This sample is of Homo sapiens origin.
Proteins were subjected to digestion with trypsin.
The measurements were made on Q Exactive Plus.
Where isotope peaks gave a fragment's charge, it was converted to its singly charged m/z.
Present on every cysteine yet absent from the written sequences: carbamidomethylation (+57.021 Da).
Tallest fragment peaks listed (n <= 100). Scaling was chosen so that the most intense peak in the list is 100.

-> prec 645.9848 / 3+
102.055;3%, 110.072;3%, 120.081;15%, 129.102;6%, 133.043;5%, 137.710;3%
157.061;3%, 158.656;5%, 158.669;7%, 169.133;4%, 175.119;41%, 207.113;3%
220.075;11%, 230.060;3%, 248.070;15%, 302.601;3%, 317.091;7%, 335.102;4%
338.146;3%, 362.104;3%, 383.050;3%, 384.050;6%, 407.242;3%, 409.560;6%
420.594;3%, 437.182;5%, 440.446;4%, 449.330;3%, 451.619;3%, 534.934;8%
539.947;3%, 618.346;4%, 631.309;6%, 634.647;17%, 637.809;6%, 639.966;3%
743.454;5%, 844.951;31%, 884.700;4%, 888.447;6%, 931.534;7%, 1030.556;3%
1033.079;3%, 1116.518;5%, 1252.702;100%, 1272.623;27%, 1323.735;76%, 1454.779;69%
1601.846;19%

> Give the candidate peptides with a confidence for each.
{"CSSFMAPPVTDLGELRR": "99%"}

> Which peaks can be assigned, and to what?
102.055 is Imm-E; 120.081 is Imm-F; 133.043 is a1; 175.119 is y1; 220.075 is a2; 230.060 is b2-H2O; 248.070 is b2; 317.091 is b3-H2O; 335.102 is b3; 437.182 is internal SFMA; 618.346 is y11-NH3(2+); 743.454 is y6; 844.951 is y15(2+); 1252.702 is y11; 1323.735 is y12; 1454.779 is y13; 1601.846 is y14

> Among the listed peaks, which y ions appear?
y1, y6, y11, y12, y13, y14 and y15.

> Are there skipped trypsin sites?
1: after R16.

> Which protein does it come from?
Oxygen-dependent coproporphyrinogen-III oxidase, mitochondrial (CPOX, P36551), residues 127 to 143.